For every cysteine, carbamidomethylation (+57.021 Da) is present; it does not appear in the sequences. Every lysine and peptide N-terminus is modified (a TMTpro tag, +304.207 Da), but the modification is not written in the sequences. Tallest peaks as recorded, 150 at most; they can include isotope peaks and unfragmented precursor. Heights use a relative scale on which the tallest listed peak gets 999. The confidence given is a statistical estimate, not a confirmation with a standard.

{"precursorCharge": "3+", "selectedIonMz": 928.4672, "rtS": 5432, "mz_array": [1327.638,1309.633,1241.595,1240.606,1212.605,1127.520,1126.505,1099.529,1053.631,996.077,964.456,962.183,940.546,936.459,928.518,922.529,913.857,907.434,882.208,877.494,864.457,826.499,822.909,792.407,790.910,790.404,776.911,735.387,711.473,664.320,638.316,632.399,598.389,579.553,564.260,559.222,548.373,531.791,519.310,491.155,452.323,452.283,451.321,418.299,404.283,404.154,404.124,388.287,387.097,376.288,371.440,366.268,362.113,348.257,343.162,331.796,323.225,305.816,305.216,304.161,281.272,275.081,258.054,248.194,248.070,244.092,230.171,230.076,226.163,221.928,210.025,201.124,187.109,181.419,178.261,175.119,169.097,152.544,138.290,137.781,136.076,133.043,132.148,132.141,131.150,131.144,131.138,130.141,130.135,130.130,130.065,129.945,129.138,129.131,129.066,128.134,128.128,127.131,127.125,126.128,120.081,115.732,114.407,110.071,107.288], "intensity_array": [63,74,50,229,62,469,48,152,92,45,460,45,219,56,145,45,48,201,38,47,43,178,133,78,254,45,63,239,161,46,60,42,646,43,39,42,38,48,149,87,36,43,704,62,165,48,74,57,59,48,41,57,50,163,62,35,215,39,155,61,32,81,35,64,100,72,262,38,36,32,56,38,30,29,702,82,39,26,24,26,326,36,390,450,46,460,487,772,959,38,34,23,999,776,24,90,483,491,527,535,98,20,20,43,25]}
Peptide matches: {"VDTDGN[Deamidated]GYISCNELNDLFK": "secure"}
Backbone bonds with an ion: 15 of 18
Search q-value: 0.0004
Taxon: Mus musculus
Peak labels: {"129.138": "tag reporter", "130.135": "tag reporter", "129.131": "tag reporter", "130.141": "tag reporter", "451.321": "y(1)", "598.389": "y(2)", "126.128": "tag reporter", "127.125": "tag reporter", "127.131": "tag reporter", "131.138": "tag reporter", "128.128": "tag reporter", "1127.520": "b(8)", "131.144": "tag reporter", "964.456": "b(7)", "132.141": "tag reporter", "132.148": "tag reporter", "136.076": "Y immonium", "735.387": "b(4)", "1240.606": "b(9)", "940.546": "y(5)", "907.434": "b(6)", "826.499": "y(4)", "404.283": "b(1)", "711.473": "y(3)", "305.216": "intact tag", "1099.529": "a(8)", "519.310": "b(2)", "248.070": "int(SC)", "120.081": "F immonium", "1053.631": "y(6)", "128.134": "tag reporter", "491.155": "int(SCNE)", "275.081": "int(CN)", "792.407": "b(5)", "404.124": "int(CNE)", "1309.633": "b(10)-H2O", "244.092": "int(NE)", "1327.638": "b(10)", "1212.605": "a(9)", "343.162": "int(LND)", "936.459": "a(7)", "362.113": "int(SCN)", "376.288": "a(1)", "131.150": "tag reporter", "922.529": "y(5)-H2O", "230.076": "int(ND)", "130.130": "tag reporter", "201.124": "int(IS)", "226.163": "y(1)^2+", "452.323": "y(1) isotope", "133.043": "C(cam) immonium"}

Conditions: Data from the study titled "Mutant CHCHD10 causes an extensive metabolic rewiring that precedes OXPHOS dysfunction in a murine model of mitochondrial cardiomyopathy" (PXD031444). Sample species: Mus musculus. Sample details: material: heart. Digested with trypsin. MS instrument: Orbitrap Fusion Lumos | fragmentation: HCD.